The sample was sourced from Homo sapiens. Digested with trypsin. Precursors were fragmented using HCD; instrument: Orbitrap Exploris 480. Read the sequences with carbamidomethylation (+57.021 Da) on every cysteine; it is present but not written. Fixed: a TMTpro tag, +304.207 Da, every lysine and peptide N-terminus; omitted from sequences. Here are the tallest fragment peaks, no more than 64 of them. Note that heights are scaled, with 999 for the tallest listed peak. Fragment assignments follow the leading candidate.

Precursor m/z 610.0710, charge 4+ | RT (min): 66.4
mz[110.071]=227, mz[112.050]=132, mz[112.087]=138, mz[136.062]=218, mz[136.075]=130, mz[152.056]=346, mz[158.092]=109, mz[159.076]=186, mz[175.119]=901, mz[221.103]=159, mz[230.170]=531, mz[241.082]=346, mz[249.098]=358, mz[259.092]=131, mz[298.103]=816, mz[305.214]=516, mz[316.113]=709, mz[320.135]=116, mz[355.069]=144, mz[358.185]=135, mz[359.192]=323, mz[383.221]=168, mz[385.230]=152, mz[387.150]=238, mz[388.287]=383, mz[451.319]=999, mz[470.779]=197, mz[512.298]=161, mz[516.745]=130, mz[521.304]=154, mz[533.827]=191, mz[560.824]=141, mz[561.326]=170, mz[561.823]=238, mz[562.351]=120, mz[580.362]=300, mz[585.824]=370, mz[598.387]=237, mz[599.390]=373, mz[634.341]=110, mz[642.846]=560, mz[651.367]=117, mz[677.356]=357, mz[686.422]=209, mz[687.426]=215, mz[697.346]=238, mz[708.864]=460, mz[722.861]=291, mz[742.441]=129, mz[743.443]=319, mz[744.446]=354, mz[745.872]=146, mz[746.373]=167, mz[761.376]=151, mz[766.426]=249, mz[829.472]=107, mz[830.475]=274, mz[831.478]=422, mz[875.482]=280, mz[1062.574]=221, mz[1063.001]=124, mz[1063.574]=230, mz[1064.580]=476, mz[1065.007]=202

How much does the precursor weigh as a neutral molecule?
The expression (m/z − 1.00728) × 4 evaluates to 2436.255 Da.

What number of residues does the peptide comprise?
The peptide is 16 residues long.

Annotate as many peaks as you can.
ion	m/z
immonium R-17	112.087
internal GEE-18	298.103
whole tag	305.214
internal GEE	316.113
y1	451.319
b6^2+	470.779
b7-18^2+	512.298
b7^2+	521.304
y2-18	562.351
y2	580.362
b8^2+	585.824
b9^2+	642.846
b10^2+	722.861
y4	766.426

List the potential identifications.
APRDPVTENCVQGEEK (prob. 0.99)

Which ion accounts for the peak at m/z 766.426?
m/z 766.426 corresponds to y4, i.e. the last 4 residues (GEEK), charge 1+.